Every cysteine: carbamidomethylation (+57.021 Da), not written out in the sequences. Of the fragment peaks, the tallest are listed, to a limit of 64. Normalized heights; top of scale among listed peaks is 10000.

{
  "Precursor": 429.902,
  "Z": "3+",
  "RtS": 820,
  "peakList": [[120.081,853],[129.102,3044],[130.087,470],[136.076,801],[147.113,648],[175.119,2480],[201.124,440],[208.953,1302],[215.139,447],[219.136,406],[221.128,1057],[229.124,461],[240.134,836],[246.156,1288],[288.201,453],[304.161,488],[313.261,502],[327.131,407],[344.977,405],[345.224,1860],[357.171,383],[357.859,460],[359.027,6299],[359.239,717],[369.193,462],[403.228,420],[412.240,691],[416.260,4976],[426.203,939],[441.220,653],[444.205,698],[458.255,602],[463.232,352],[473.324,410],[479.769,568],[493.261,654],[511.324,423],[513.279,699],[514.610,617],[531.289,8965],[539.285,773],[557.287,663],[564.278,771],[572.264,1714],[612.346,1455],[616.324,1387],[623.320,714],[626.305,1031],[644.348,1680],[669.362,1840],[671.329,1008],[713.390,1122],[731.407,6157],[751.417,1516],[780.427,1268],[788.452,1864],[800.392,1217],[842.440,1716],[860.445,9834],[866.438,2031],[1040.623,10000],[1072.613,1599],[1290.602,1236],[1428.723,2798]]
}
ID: LGEKESLDAVAR - 99%
Theoretical neutral mass: 1286.6830 Da | Matched intensity: 42% | Bond coverage: 7 of 11 | Species: Chlamydomonas reinhardtii | Order not fixed by the main ion series: L1-K4, S6-L7
Annotated peaks: [(175.119, "y1+"), (201.124, "int SL"), (246.156, "y2+"), (345.224, "y3+"), (416.260, "y4+"), (444.205, "int GEKE"), (463.232, "b9-H2O++"), (513.279, "y5-H2O+"), (531.289, "y5+"), (539.285, "b5-H2O+"), (557.287, "b5+"), (644.348, "precursor++"), (713.390, "y7-H2O+"), (731.407, "y7+"), (842.440, "y8-H2O+"), (860.445, "y8+")]

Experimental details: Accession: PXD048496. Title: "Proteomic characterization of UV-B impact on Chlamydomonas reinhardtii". Origin (species): Chlamydomonas reinhardtii. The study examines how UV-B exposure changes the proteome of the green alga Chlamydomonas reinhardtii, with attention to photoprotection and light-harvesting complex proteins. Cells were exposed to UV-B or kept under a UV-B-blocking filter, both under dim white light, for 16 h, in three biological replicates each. Experimental condition: material: cells, membrane-enriched pellet; treatment: control (UV-B blocked); time: 16 h; medium: High Salt Medium. Proteins were proteolysed with trypsin. Which instrument? Q Exactive HF.